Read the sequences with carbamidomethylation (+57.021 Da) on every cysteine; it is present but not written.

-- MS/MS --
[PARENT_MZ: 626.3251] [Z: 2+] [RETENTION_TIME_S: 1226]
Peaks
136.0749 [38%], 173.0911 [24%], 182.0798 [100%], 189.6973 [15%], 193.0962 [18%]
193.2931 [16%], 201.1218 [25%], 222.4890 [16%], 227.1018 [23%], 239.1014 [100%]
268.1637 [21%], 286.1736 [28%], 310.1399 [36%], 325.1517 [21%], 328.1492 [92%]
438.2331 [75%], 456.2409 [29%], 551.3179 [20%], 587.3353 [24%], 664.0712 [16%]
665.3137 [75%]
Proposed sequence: TAISTIPETVGY
Conf.: fairly high
Lower-ranked matches: none
Mods: none
Formula: C56H90N12O20
Precursor error: -3.0 ppm
Explained intensity: 76%
Protein match: Nidogen-1 (Nid1, P10493)
Location: 469-480
Labelled peaks: 136.0749 immonium Y, 173.0911 b2, 182.0798 y1, 201.1218 IS internal, 227.1018 PE internal, 239.1014 y2, 268.1637 b3-H2O, 286.1736 b3, 310.1399 PET-H2O internal, 328.1492 PET internal, 456.2409 b5-H2O, 587.3353 b6, 665.3137 y6

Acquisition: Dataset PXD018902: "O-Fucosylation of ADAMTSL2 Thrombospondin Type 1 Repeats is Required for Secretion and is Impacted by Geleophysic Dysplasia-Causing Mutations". The sample under study is from Mus musculus. Sample details: strain: HEK293T (expression host); material: purified recombinant ADAMTSL2-Myc-6xHis protein. enzyme=chymotrypsin. MS2 spectra: HCD, acquired on Q Exactive.